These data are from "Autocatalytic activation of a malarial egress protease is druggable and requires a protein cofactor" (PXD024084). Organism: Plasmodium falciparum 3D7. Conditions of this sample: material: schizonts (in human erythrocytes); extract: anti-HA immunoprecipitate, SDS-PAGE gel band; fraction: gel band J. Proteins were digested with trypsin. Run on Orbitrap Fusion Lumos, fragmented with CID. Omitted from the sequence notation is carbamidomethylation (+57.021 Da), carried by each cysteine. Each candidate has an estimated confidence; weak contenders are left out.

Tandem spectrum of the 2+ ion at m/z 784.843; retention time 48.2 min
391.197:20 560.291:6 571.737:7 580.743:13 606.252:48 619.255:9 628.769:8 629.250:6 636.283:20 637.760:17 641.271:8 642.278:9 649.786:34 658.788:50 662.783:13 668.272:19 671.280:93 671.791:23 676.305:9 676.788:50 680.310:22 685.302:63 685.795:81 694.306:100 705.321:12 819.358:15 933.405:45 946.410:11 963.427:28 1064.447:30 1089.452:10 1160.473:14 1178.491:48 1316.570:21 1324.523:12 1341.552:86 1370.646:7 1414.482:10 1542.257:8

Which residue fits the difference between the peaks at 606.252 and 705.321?
The residue matching the gap of 99.069 is valine (V), residue mass 99.068.

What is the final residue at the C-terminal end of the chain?
The residue is tyrosine (Y).

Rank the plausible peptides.
1. NIYNMNNVHDTAY | 0.99

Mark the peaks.
b3	391.20
y10-H2O++	580.74
y5	606.25
b5-NH3	619.26
b5	636.28
b11-H2O++	649.79
b11++	658.79
y11++	671.28
b12-H2O++	685.30
b12-NH3++	685.80
b12++	694.31
y6	705.32
y7	819.36
y8	933.41
b8-NH3	946.41
b8	963.43
y9	1064.45
y10-H2O	1160.47
y10	1178.49
b11	1316.57
y11-NH3	1324.52
y11	1341.55

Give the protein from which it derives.
Merozoite surface protein MSA180 (PF3D7_1014100, Q8IJQ4), residues 703 to 715.